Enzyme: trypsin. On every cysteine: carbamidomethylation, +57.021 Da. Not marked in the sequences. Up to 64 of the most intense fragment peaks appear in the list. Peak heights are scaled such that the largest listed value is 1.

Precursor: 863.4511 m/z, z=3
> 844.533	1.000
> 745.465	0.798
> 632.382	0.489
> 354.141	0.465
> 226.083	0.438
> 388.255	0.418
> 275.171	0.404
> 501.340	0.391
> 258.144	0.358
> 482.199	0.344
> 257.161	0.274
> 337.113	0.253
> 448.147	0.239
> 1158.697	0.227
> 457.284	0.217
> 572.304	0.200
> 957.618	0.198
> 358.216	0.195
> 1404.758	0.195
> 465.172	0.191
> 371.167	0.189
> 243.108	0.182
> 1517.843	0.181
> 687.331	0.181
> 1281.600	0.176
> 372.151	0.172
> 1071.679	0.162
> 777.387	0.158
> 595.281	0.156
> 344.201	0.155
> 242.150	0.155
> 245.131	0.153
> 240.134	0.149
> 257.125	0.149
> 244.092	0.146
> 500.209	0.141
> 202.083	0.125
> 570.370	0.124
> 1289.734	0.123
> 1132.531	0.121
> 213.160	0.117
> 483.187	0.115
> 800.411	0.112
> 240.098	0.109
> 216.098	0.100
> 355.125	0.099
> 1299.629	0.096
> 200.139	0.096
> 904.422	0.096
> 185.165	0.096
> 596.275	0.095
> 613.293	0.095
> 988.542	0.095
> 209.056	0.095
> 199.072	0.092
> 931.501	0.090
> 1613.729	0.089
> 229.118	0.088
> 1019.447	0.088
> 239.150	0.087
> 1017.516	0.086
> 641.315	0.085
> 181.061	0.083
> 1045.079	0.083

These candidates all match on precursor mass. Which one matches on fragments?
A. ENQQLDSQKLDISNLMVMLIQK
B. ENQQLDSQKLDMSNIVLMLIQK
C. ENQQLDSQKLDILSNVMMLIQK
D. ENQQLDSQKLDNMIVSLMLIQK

Pick B, ENQQLDSQKLDMSNIVLMLIQK. A count of matched b and y ions gives 14 for A, 18 for B, 14 for C and 15 for D.

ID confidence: near certain
Peak assignments:
844.53: y(7)
745.47: y(6)
632.38: y(5)
354.14: b(3)-H2O
226.08: b(2)-H2O
388.26: y(3)
275.17: y(2)
501.34: y(4)
258.14: y(2)-NH3
482.20: b(4)-H2O
257.16: y(2)-H2O
448.15: internal DMSN
1158.70: y(10)
457.28: internal IVLM
957.62: y(8)
358.22: internal LML
1404.76: y(12)
371.17: internal NQQ
243.11: internal NQ
1517.84: y(13)
1281.60: b(11)-H2O
372.15: b(3)
595.28: b(5)-H2O
344.20: internal VLM
242.15: internal QL
245.13: internal LM
257.13: internal QQ
244.09: b(2)
500.21: b(4)
202.08: internal SN
1289.73: y(11)
213.16: internal IV
483.19: b(4)-NH3
216.10: a(2)
355.13: b(3)-NH3
1299.63: b(11)
185.17: internal IV-CO
596.28: b(5)-NH3
613.29: b(5)
988.54: y(17)++
1613.73: b(14)-H2O
229.12: internal LD
641.32: b(11)-H2O++
1045.08: y(18)++